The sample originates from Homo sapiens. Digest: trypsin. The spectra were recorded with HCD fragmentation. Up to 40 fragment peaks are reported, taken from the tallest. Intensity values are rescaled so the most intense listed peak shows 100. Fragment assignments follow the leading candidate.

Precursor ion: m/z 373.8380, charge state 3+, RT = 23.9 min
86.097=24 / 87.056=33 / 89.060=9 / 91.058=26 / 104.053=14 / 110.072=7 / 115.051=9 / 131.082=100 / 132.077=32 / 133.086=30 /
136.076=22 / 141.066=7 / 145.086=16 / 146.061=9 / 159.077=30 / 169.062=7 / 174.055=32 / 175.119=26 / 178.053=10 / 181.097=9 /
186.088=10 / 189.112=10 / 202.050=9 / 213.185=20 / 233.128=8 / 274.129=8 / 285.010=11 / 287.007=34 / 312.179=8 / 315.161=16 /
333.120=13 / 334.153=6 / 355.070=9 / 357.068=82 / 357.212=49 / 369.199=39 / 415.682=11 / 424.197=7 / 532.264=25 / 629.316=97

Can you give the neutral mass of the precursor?
1118.492 Da [(m/z − 1.00728) × 3].

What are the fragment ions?
y1 +R 175.12, y2 +H 312.18, y3 +G 369.20, y4 +Y 532.26, y5 +P 629.32, y5 2+ 315.16, y6 2+ +W[+31.9898] 424.20, b2 +SA 159.08, y6-NH3 2+ 415.68, b2-H2O 141.07, a2 131.08, AN internal 186.09, NW[+31.9898] internal 333.12, immonium N 87.06, immonium H 110.07, immonium Y 136.08

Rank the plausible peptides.
SANW[+31.9898]PYGHR
ID confidence: fairly confident, 90%

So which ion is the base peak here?
m/z 131.082, ion a2, the first 2 residues (SA), charge 1+, minus CO.